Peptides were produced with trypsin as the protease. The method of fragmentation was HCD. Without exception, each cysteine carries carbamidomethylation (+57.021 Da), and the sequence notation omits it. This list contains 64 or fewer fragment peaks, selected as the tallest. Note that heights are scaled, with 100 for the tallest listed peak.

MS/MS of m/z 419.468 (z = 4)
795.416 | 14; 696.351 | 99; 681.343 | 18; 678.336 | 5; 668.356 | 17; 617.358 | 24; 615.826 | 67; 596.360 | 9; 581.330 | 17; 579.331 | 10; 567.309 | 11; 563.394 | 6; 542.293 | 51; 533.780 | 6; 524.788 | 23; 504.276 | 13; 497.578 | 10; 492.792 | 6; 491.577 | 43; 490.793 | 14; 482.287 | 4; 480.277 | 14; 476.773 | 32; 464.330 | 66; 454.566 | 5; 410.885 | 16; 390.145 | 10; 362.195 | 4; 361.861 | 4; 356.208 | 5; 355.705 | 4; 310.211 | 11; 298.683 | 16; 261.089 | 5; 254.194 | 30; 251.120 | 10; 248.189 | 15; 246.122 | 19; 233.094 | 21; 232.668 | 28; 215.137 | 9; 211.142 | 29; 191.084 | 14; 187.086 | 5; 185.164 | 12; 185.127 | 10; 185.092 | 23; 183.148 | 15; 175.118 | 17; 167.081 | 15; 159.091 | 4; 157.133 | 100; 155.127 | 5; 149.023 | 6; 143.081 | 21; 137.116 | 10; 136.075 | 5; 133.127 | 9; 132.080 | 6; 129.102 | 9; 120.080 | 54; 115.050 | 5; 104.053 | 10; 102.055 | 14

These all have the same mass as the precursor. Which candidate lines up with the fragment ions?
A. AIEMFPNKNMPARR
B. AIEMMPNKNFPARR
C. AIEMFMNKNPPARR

C = AIEMFMNKNPPARR.

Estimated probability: 0.99
Assignments:
- imm E, 102.06
- imm M, 104.05
- imm F, 120.08
- a2, 157.13
- y1, 175.12
- b2, 185.13
- y5^2, 298.68
- y6^2, 355.71
- y9^3, 361.86
- y9^3 13C, 362.20
- y10^3, 410.89
- y11^3, 454.57
- y8^2, 476.77
- y12^3, 497.58
- y9-NH3^2, 533.78
- y9^2, 542.29
- y5-NH3, 579.33
- y5, 596.36
- y10^2, 615.83
- y11^2, 681.34